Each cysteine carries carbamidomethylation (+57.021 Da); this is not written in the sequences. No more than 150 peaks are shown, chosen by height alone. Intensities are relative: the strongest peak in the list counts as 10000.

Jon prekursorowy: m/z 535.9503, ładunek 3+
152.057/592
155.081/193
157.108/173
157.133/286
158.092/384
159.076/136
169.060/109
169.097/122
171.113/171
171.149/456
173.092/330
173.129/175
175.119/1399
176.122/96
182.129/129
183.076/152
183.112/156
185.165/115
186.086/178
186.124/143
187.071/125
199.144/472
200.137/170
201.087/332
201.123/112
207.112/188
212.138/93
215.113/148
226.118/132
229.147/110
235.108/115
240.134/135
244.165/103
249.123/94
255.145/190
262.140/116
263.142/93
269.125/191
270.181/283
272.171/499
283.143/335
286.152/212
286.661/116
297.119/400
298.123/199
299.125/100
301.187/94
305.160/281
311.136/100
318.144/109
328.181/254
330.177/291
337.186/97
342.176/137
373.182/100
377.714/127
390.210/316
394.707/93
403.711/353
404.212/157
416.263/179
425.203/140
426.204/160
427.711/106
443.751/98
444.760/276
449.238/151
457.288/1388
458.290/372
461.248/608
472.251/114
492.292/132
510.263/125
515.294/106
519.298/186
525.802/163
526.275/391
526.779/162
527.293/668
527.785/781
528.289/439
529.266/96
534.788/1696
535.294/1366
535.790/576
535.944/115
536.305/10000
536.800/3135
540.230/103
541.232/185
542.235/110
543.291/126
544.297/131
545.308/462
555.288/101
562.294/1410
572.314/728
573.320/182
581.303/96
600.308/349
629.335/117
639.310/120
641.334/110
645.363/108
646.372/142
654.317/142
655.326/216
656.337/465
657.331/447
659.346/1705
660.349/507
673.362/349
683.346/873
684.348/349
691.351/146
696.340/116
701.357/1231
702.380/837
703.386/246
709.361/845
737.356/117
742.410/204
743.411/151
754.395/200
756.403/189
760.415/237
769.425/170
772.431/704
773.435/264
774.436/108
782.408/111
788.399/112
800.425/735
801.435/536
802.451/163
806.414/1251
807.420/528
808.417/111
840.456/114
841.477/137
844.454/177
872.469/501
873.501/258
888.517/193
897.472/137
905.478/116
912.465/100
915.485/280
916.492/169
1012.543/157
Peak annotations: y1-H2O = 157.11 | y1-NH3 = 158.09 | y1 = 175.12 | y1 13C = 176.12 | y4 2+ = 229.15 | y2-NH3 = 255.15 | b2-NH3 = 269.13 | y2 = 272.17 | b2 = 286.15 | y5 2+ = 286.66 | y6 2+ = 330.18 | b7-H2O 2+ = 342.18 | b3 = 373.18 | y7-H2O 2+ = 394.71 | y7 2+ = 403.71 | y7 2+ 13C = 404.21 | y4 = 457.29 | y4 13C = 458.29 | b4 = 472.25 | a5 = 515.29 | b5 = 543.29 | y5-NH3 = 555.29 | y5 = 572.31 | y5 13C = 573.32 | b6 = 600.31 | y6-H2O = 641.33 | y6 = 659.35 | y6 13C = 660.35 | a7 = 673.36 | b7-H2O = 683.35 | b7-H2O 13C = 684.35 | b7 = 701.36 | a8 = 772.43 | a8 13C = 773.44 | a8 13C2 = 774.44 | b8-H2O = 782.41 | y7-H2O = 788.40 | b8 = 800.43 | b8 13C = 801.44 | y7 = 806.41 | y7 13C = 807.42 | y7 13C2 = 808.42 | y8 = 905.48
Interpretation: ERSVAGTVFSDGKPR, 99%
Elemental formula: C68H112N22O23 | Theoretical neutral mass: 1604.8271 Da | Intensity explained: 30% | Backbone bonds with an ion: 12 of 14 | Protein: D-3-phosphoglycerate dehydrogenase (serA, Q5LN57) | Residues: 425-439 | Precursor neutral mass: 1604.829 Da
Likely interfering peptide: RAALDEIAGR [z=2] - y4 = 416.26 | b5 = 527.29 | b6 = 656.34 | b8 = 840.46 | y8 = 844.45 | b9 = 897.47 | y9 = 915.49

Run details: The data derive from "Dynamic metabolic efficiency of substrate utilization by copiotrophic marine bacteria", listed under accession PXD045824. Species in the dataset: Alteromonas macleodii and Ruegeria pomeroyi DSS-3. Sample conditions: strain: DSS-3; material: cells; medium: glucose + acetate. Protein cleavage by trypsin. Note that the instrument was Orbitrap Fusion.